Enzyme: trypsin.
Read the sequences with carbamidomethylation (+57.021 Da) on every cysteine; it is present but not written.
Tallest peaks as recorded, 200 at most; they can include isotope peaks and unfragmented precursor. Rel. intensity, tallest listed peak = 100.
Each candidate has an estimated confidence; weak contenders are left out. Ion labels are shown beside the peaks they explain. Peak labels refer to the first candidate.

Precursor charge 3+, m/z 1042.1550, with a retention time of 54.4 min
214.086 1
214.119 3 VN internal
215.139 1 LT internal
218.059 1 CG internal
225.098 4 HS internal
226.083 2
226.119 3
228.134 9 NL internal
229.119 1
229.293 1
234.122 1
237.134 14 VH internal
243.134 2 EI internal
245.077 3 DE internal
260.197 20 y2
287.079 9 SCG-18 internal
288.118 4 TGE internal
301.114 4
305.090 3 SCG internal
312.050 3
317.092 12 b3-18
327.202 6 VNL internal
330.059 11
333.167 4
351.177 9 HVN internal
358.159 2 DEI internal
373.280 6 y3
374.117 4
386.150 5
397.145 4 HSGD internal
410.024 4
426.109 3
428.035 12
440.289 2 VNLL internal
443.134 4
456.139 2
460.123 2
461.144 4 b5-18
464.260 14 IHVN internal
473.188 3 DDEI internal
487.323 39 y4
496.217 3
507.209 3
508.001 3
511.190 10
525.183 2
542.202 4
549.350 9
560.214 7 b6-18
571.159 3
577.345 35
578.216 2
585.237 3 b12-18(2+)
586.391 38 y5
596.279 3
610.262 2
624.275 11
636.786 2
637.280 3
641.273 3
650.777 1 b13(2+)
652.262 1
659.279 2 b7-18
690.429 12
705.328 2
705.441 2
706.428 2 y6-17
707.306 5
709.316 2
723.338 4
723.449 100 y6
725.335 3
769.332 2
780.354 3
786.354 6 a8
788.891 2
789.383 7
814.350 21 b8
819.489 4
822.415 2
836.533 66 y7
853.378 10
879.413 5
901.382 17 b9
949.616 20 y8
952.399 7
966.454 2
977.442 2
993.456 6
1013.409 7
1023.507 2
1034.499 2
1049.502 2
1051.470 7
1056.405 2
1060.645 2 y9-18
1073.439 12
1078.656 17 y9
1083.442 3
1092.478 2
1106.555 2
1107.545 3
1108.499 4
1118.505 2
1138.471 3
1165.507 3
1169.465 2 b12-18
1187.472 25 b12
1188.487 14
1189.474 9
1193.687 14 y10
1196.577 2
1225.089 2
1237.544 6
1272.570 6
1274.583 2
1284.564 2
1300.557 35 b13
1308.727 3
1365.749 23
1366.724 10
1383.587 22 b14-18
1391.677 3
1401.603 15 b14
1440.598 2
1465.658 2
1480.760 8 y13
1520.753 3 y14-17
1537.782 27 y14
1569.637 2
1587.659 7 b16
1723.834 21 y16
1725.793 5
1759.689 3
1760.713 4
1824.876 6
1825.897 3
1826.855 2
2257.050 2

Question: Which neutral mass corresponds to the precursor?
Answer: Applying (m/z − 1.00728) × 3 yields 3123.443 Da.

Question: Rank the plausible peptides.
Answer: SSCGSVVHSGDNLTGEGDGDDEIIHVNLLK - secure

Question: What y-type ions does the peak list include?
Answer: y2, y3, y4, y5, y6, y7, y8, y9, y10, y13, y14 and y16.

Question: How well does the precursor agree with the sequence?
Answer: Calculated m/z: 1042.1544; error: +0.5 ppm.

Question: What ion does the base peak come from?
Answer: That's y6 at m/z 723.449, in other words the last 6 residues (HVNLLK), charge 1+.

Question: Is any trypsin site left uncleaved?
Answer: No missed cleavages.